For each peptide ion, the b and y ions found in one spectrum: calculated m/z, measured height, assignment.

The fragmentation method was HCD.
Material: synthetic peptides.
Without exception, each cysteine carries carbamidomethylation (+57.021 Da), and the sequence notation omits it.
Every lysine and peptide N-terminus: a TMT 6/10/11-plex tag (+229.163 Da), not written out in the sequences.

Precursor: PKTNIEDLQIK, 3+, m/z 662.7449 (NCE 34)
342.744 5 b2^2
376.276 36 y1
393.268 3 b3^2
450.289 30 b4^2
489.360 28 y2
506.831 17 b5^2
571.353 27 b6^2
617.418 20 y3
628.866 100 b7^2
685.408 22 b8^2
730.502 25 y4
749.438 28 b9^2
805.980 6 b10^2
830.506 2 y10^2
845.529 11 y5
899.571 3 b4
974.572 8 y6
1087.656 3 y7
1141.698 2 b6
1256.725 5 b7

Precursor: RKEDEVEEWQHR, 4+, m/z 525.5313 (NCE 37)
156.593 4 y2^2
175.119 37 y1
193.639 1 b1^2
291.529 9 b3^3
312.178 29 y2
313.662 6 y4^2
329.871 100 b4^3
372.885 51 b5^3
378.183 2 y5^2
386.271 1 b1
405.908 13 b6^3
436.790 3 b3^2
440.236 42 y3
442.704 2 y6^2
448.922 38 b7^3
491.936 33 b8^3
494.303 34 b4^2
553.963 6 b9^3
558.824 26 b5^2
596.649 3 b10^3
608.359 11 b6^2
626.316 36 y4
642.335 7 b11^3
672.880 37 b7^2
737.401 50 b8^2
755.358 22 y5
830.441 9 b9^2
884.401 14 y6
894.470 6 b10^2
983.469 5 y7
1112.512 9 y8

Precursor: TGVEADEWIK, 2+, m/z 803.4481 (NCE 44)
331.218 49 b1
376.276 100 y1
388.239 81 b2
487.308 52 b3
489.360 36 y2
616.350 57 b4
675.439 17 y3
687.387 15 b5
802.414 86 b6
919.509 2 y5
931.457 35 b7
1117.536 7 b8

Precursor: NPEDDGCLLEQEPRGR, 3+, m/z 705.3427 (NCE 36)
175.119 11 y1
232.140 14 y2
243.151 81 y4^2
307.672 3 y5^2
344.213 65 b1
371.701 25 y6^2
436.223 6 y7^2
441.266 2 b2
485.294 26 y4
492.765 6 y8^2
549.307 6 y9^2
570.308 17 b3
614.337 5 y5
629.322 3 y10^2
657.833 100 y11^2
685.335 33 b4
715.346 43 y12^2
742.395 11 y6
772.860 11 y13^2
800.362 39 b5
837.381 7 y14^2
857.384 25 b6
871.438 13 y7
885.907 55 y15^2
941.944 4 b14^2
970.455 11 b15^2
984.522 8 y8
1017.414 44 b7
1097.606 3 y9
1130.499 23 b8
1243.583 7 b9
1314.658 3 y11
1372.625 7 b10
1500.684 2 b11
1629.726 5 b12

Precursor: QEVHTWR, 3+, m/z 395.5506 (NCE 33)
175.119 29 y1
300.156 29 y4^2
349.690 8 y5^2
358.229 38 b1
361.198 18 y2
362.203 10 b4^2
412.727 4 b5^2
462.246 70 y3
487.271 100 b2
586.340 39 b3
599.305 28 y4
698.373 3 y5

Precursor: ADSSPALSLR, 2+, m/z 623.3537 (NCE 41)
175.119 86 y1
288.203 12 y2
301.207 19 b1
375.235 8 y3
416.234 51 b2
488.319 6 y4
503.266 19 b3
559.356 2 y5
590.298 68 b4
656.409 29 y6
687.351 5 b5
743.441 13 y7
758.388 97 b6
830.473 100 y8
871.472 26 b7
945.500 23 y9
958.504 21 b8

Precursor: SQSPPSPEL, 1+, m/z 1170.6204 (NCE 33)
317.202 9 b1
358.197 11 y3
445.261 27 b2
532.293 65 b3
542.282 6 y5
629.346 6 b4
639.335 100 y6
726.367 6 y7
813.430 36 b6
1039.526 11 b8

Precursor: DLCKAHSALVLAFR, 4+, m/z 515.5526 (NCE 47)
175.119 34 y1
322.187 8 y2
345.197 33 b1
393.224 19 y3
395.227 10 b6^3
424.237 13 b7^3
447.917 4 b8^3
458.281 16 b2
488.289 97 b4^2
506.309 32 y4
523.807 100 b5^2
592.337 8 b6^2
605.377 18 y5
618.312 8 b3
635.853 6 b7^2
671.371 2 b8^2
718.461 8 y6
789.498 5 y7
876.530 5 y8

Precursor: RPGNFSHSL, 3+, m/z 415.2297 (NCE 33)
110.071 75 Imm-H
132.102 14 y1
193.639 2 b1^2
219.134 22 y2
327.698 6 b4^2
356.193 13 y3
386.271 3 b1
401.232 15 b5^2
444.748 100 b6^2
513.278 28 b7^2
556.794 5 b8^2
888.489 7 b6

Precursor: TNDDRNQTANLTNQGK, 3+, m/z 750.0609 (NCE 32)
433.297 40 y2
560.288 60 b3
675.399 20 y4
680.326 40 b10^2
736.868 20 b11^2
776.446 40 y5
787.434 60 y12^2
844.414 20 b13^2
844.948 100 y13^2

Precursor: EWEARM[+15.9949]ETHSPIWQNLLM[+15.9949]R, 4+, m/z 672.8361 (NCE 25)
175.119 8 y1
322.154 8 y2
331.686 2 y5^2
359.213 3 b1
395.716 6 y6^2
435.238 27 y3
451.240 3 b5^2
472.557 11 b9^3
488.755 29 y7^2
501.568 38 b10^3
533.919 17 b11^3
545.292 2 b2
548.323 16 y4
571.614 100 b12^3
589.279 14 b7^2
593.824 75 y9^2
633.640 36 b13^3
637.340 27 y10^2
662.365 67 y5
674.335 21 b3
676.326 63 b14^3
708.332 48 b9^2
714.341 33 b15^3
715.351 5 y17^3
751.848 98 b10^2
752.035 21 b16^3
756.393 6 y12^2
789.730 3 b17^3
790.424 54 y6
800.375 3 b11^2
838.742 3 b18^3
856.917 60 b12^2
949.956 13 b13^2
976.503 73 y7
1013.986 5 b14^2
1186.640 16 y9
1273.672 2 y10

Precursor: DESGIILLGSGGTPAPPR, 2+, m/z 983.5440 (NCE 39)
175.119 17 y1
272.172 7 y2
345.197 62 b1
369.224 47 y3
440.262 3 y4
474.240 49 b2
537.314 35 y5
561.272 28 b3
618.293 78 b4
638.362 4 y6
695.383 5 y7
731.377 100 b5
752.405 11 y8
839.437 11 y9
844.461 84 b6
896.458 48 y10
957.545 50 b7
1009.543 36 y11
1070.630 21 b8
1122.627 39 y12
1127.651 7 b9
1214.683 4 b10
1235.711 30 y13
1271.704 2 b11
1328.726 5 b12
1348.795 7 y14
1405.816 14 y15
1429.774 6 b13
1492.848 13 y16
1597.864 2 b15
1621.891 14 y17
1791.969 3 b17